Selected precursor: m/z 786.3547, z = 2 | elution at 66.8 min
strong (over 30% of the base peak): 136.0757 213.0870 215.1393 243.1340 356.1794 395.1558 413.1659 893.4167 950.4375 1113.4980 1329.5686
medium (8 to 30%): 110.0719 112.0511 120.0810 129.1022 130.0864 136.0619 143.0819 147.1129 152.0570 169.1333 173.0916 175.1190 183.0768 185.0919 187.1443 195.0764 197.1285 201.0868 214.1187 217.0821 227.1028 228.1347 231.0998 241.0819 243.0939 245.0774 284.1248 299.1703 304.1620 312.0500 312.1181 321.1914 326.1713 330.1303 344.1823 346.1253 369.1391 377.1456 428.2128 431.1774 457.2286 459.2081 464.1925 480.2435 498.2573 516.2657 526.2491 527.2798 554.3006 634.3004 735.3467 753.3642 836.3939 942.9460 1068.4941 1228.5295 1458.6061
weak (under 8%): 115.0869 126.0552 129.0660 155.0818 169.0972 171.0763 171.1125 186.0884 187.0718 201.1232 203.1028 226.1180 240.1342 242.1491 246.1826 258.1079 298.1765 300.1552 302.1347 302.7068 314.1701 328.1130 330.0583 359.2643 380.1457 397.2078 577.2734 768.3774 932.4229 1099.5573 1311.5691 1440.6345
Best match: IETDYGGTTGLC(+57.02)ER
Posterior probability: 0.99
Also possible: none
PTMs: carbamidomethylation on C12
Molecular formula: C64H102N18O26S
Theoretical neutral mass: 1570.6933 Da
Mass error: +1.0 ppm
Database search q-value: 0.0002
From protein: Calcium-transporting ATPase (mca-3, O76832)
Protein positions: 26-39
Species: Caenorhabditis elegans
Precursor neutral mass: 1570.695 Da
Order not shown by the fragments: none
Marked peaks:
mz,ion
136.0757,Y immonium
175.1190,y1
215.1393,a2
243.1340,b2
304.1620,y2
326.1713,b3-H2O
328.1130,int(ETD-H2O)
344.1823,b3
346.1253,int(ETD)
380.1457,int(TDY)
459.2081,b4
464.1925,y3
577.2734,y4
634.3004,y5
735.3467,y6
836.3939,y7
893.4167,y8
932.4229,y9-H2O
950.4375,y9
1113.4980,y10
1228.5295,y11
1311.5691,y12-H2O
1329.5686,y12
1458.6061,y13

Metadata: The study's record names Caenorhabditis elegans and Homo sapiens. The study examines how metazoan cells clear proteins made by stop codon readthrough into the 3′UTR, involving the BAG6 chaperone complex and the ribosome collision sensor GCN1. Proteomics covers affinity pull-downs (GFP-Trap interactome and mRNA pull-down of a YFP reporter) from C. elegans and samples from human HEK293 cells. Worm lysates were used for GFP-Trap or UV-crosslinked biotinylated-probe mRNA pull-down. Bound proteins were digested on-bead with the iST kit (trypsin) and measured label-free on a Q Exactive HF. Enzyme: trypsin. Precursors were fragmented using HCD; instrument: Q Exactive HF.